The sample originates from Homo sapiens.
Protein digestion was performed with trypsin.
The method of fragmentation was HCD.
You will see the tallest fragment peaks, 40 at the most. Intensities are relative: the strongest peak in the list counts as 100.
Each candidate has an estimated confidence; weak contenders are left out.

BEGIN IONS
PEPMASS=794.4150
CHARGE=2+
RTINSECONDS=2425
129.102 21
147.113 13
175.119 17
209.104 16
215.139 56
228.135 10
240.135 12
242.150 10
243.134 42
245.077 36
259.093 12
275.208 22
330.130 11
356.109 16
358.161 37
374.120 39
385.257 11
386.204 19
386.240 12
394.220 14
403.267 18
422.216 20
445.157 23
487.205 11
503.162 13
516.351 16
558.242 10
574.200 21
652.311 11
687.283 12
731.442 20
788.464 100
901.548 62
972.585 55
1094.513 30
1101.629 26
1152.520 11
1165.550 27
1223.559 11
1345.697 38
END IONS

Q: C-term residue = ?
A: The residue is lysine (K).

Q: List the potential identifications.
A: IEDEQ[Deamidated]ALGSQLQKK
Confidence: 0.99
Next best: none found

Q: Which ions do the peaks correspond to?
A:
129.102 y1-H2O+
147.113 y1+
215.139 a2+
242.150 QL internal
243.134 b2+
245.077 ED internal
259.093 EQ[Deamidated] internal
275.208 y2+
330.130 EQ[Deamidated]A internal
356.109 EDE-H2O internal
358.161 b3+
374.120 EDE internal
385.257 y3-H2O+
386.204 LGSQ internal
386.240 y3-NH3+
403.267 y3+
445.157 DEQ[Deamidated]A internal
487.205 b4+
503.162 EDEQ[Deamidated] internal
516.351 y4+
687.283 b6+
731.442 y6+
788.464 y7+
901.548 y8+
972.585 y9+
1101.629 y10+
1345.697 y12+

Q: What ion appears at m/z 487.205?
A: At m/z 487.205: b4+, corresponding to the first 4 residues (IEDE), charge 1+.